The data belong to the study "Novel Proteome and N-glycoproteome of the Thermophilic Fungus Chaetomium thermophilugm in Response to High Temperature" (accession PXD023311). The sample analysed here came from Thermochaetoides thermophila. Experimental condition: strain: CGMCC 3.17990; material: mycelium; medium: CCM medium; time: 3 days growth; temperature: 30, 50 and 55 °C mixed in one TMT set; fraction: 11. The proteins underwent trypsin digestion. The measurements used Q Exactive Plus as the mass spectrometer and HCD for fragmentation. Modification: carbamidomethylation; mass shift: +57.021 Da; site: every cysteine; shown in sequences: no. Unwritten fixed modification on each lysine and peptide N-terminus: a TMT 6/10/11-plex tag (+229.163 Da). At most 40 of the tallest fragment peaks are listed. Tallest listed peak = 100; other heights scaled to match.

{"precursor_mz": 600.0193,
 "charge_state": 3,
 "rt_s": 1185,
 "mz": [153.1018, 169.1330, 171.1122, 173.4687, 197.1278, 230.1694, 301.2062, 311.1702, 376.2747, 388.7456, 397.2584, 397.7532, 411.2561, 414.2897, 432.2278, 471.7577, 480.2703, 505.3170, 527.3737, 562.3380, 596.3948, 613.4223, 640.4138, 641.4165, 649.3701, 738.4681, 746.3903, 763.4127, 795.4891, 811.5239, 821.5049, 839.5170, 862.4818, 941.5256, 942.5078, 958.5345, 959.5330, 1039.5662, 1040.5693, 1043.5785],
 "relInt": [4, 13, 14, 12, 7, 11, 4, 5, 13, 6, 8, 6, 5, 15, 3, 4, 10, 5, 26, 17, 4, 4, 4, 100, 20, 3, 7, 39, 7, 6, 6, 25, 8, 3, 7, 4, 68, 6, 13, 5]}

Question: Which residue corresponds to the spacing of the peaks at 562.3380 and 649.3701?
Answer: The gap amounts to 87.0321; the matching residue is serine (S) at residue mass 87.0320.

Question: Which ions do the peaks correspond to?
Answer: int PV-CO = 169.1330, int PV = 197.1278, whole tag = 230.1694, b1 = 301.2062, int PVN = 311.1702, y1 = 376.2747, b2 = 414.2897, y7-NH3(2+) = 471.7577, y7(2+) = 480.2703, y2 = 505.3170, b3 = 527.3737, y3 = 562.3380, a4 = 613.4223, b4 = 641.4165, y4 = 649.3701, b5 = 738.4681, y5-NH3 = 746.3903, y5 = 763.4127, a6 = 811.5239, b6-H2O = 821.5049, b6 = 839.5170, y6 = 862.4818, y7-H2O = 941.5256, y7-NH3 = 942.5078, y7 = 959.5330

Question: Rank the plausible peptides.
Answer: ALLNPTPVNSGEK (prob. 99%)

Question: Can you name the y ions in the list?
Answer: y1, y2, y3, y4, y5, y6 and y7.

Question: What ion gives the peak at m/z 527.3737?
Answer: That's b3 at m/z 527.3737, in other words the first 3 residues (ALL), charge 1+.